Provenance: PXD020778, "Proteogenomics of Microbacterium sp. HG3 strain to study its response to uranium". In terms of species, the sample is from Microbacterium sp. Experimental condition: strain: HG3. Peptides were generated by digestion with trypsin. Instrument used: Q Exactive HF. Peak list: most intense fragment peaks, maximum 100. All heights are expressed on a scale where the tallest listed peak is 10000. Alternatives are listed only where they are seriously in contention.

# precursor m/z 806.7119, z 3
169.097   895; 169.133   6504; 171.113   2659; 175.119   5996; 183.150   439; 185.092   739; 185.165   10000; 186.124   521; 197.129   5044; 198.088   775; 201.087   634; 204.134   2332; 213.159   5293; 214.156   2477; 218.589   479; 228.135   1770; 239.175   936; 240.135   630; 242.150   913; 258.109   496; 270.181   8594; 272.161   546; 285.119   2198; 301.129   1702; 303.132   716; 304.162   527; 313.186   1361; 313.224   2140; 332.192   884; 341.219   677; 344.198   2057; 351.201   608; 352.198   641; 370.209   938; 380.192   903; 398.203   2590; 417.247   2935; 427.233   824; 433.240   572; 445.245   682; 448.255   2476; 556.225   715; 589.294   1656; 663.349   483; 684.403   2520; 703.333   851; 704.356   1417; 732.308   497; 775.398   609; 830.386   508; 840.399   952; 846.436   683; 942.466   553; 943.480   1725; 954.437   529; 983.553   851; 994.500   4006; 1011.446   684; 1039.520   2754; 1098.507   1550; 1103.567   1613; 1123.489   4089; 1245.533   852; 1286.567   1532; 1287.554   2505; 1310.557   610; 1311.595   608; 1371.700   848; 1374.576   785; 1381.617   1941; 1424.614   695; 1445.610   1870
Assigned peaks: 175.119 (y1+ +R), 304.162 (y2+ +E), 417.247 (y3+ +L), 589.294 (y5+ +GD), 703.333 (y6+ +N), 840.399 (y7+ +H), 954.437 (y8+ +N), 1011.446 (y9+ +G), 1098.507 (y10+ +S), 1245.533 (y11+ +M(ox)), 1374.576 (y12+ +E), 1445.610 (y13+ +A), 830.386 (y15++ +TI), 171.113 (b2+ +IG), 272.161 (b3+ +T), 1381.617 (y13-CH4SO+), 398.203 (b5-H2O+), 303.132 (internal GTGS), 344.198 (internal PVF), 445.245 (internal PVFT)
ID: IGTGSPVFTIAEM(ox)SGNHNGDLER
Reliability: 90%
Mods: oxidation on M13 | Molecular formula: C101H160N30O37S | Monoisotopic mass: 2417.1281 Da | Precursor mass error: -5.9 ppm | Intensity explained: 25% | Bond coverage: 15 of 22 | Measured neutral mass: 2417.114 Da